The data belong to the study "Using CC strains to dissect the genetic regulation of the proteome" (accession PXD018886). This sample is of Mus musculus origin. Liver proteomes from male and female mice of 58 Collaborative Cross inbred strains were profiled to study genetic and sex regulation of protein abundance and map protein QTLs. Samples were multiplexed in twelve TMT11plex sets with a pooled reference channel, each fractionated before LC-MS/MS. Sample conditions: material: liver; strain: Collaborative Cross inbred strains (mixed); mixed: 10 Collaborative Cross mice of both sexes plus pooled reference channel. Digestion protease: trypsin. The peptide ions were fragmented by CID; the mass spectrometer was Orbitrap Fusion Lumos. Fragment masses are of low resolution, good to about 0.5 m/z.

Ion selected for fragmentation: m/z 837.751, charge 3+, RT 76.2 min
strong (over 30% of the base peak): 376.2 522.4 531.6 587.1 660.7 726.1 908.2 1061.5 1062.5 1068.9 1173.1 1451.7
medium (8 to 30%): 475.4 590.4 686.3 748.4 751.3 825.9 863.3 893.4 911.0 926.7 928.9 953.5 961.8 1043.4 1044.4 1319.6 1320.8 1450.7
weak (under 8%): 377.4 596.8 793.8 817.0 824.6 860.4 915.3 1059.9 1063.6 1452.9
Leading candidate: [TMT6plex]-TGSYIYEEFMPTDGTDVK[TMT6plex]
Estimated confidence: 0.99
Mods: a TMT 6/10/11-plex tag on the N-terminus and a TMT 6/10/11-plex tag on K18; Chemical formula: C107[13C]8H173N21[15N]2O37S; Theoretical neutral mass: 2510.2293 Da; Share of listed intensity explained: 67%; Cleavages seen: 10 of 17; Observed mass: 2510.231 Da; Order not fixed by the main ion series: T1-I5, Y6-E7, P11-T12, D16-V17
Identified fragments: 660.7 b9(2+), 531.6 y8(2+), 1061.5 y8, 587.1 b8(2+), 726.1 b10(2+), 1068.9 b17(2+), 522.4 b7(2+), 376.2 y1, 1450.7 b10, 911.0 b14(2+), 928.9 y14-17(2+) or y14-18(2+), 1043.4 b7, 475.4 y2 or b3, 1044.4 b7 isotope, 863.3 y6, 590.4 y3, 751.3 b5, 961.8 b15(2+), 1319.6 b9, 748.4 y5, 377.4 y1 isotope, 596.8 y9(2+)